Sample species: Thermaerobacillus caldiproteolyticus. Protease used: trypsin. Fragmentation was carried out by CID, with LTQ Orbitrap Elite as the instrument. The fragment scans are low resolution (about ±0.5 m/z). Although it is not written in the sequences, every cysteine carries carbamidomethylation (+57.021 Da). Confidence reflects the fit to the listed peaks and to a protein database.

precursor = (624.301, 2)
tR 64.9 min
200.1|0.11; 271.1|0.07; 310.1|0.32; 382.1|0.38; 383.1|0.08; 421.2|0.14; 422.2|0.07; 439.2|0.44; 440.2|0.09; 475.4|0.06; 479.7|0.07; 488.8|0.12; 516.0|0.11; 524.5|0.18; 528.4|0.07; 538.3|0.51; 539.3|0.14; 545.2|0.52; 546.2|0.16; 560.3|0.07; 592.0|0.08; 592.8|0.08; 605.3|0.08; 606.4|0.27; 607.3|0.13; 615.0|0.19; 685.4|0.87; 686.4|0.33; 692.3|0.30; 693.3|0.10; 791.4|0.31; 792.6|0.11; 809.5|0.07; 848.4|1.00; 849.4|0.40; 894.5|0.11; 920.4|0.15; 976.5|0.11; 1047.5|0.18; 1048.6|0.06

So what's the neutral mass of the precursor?
Take the m/z, subtract 1.00728, multiply what remains by 2, and you get 1246.587 Da.

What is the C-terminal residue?
Lysine (K)

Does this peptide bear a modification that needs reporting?
Modifications to report: none.

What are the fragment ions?
310.1 is y2 +YK | 439.2 is y3 +E | 538.3 is y4 +V | 685.4 is y5 +F | 848.4 is y6 +Y | 976.5 is y7 +Q | 488.8 is y7^2 | 1047.5 is y8 +A | 524.5 is y8^2 | 809.5 is b7 | 421.2 is y3-H2O | 479.7 is y7-H2O^2 | 382.1 is b4-H2O | 545.2 is b5-H2O | 692.3 is b6-H2O | 791.4 is b7-H2O | 920.4 is b8-H2O | 440.2 is y3 13C | 539.3 is y4 13C | 686.4 is y5 13C | 792.6 is b7-H2O 13C | 849.4 is y6 13C | 1048.6 is y8 13C

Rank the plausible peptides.
EAAQYFVEYK [0.99]